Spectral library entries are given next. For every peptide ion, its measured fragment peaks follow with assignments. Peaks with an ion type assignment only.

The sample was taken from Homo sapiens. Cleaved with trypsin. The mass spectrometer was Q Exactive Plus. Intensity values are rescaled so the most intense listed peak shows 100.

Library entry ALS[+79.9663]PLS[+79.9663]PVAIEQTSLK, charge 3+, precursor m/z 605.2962
147.113 [17] = y1
157.132 [65] = a2
185.128 [9] = b2
260.197 [11] = y2
347.229 [13] = y3
576.334 [34] = y5
705.376 [100] = y6
818.460 [45] = y7
889.498 [52] = y8
Estimated confidence: 0.99

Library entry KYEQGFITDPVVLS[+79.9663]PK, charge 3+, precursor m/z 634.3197
120.081 [100] = F immonium
129.101 [31] = y1-H2O
147.112 [9] = y1
169.133 [29] = int. PV-CO
177.102 [5] = int. GF-CO
186.086 [5] = int. QG
197.128 [22] = int. PV
205.098 [5] = int. GF
244.165 [26] = y2
296.196 [5] = int. PVV
313.186 [11] = y3-H3PO4
333.156 [6] = int. QGF
361.232 [12] = y7-H3PO4++
410.223 [46] = y7++
426.269 [40] = y4-H3PO4
525.337 [46] = y5-H3PO4
623.315 [27] = y5
624.406 [20] = y6-H3PO4
721.459 [94] = y7-H3PO4
753.350 [63] = b6
819.433 [49] = y7
Estimated confidence: 0.99

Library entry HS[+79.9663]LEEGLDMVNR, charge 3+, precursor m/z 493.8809
175.118 [17] = y1
207.087 [9] = b2-H3PO4
219.079 [11] = int. DM-CO
247.074 [6] = int. DM
272.136 [10] = y2-NH3
289.161 [22] = y2
305.063 [10] = b2
320.170 [7] = b3-H3PO4
371.202 [3] = y3-NH3
388.229 [58] = y3
449.212 [10] = b4-H3PO4
519.269 [54] = y4
547.192 [18] = b4
578.255 [8] = b5-H3PO4
617.268 [14] = y5-NH3
634.293 [100] = y5
635.277 [24] = b6-H3PO4
676.232 [6] = b5
733.251 [32] = b6
863.386 [12] = b8-H3PO4
Estimated confidence: 0.99